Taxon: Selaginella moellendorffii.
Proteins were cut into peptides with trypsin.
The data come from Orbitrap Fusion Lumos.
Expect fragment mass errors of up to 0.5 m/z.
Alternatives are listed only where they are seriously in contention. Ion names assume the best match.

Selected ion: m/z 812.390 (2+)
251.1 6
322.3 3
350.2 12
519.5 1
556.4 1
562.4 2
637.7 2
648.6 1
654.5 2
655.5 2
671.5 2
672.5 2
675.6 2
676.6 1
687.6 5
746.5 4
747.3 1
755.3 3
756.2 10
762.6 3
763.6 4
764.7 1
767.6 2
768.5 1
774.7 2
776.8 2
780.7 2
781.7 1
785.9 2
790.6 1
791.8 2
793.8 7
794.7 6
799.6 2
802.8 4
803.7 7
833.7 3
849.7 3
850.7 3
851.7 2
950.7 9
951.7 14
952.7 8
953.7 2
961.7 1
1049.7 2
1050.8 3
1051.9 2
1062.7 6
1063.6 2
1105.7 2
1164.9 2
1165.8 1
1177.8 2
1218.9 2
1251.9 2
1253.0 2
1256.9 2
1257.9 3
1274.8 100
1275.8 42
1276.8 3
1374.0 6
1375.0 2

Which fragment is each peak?
- b2, 251.1
- a3, 322.3
- b3, 350.2
- y13^2+, 687.6
- y14^2+, 756.2
- a7, 763.6
- b7, 791.8
- parent-18^2+, 803.7
- y8, 833.7
- y10, 1062.7
- y10 iso1, 1063.6
- b11, 1218.9
- y12-17, 1257.9
- y12, 1274.8
- y12 iso1, 1275.8
- y13, 1374.0
- y13 iso1, 1375.0

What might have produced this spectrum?
* [Acetyl]-AHVPDTQGQEISGSR (confidence 99%)

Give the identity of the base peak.
m/z 1274.8 is assigned as y12, that is, the last 12 residues (PDTQGQEISGSR), charge 1+.

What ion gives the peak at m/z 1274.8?
The identity of the m/z 1274.8 peak is y12: the last 12 residues (PDTQGQEISGSR), charge 1+.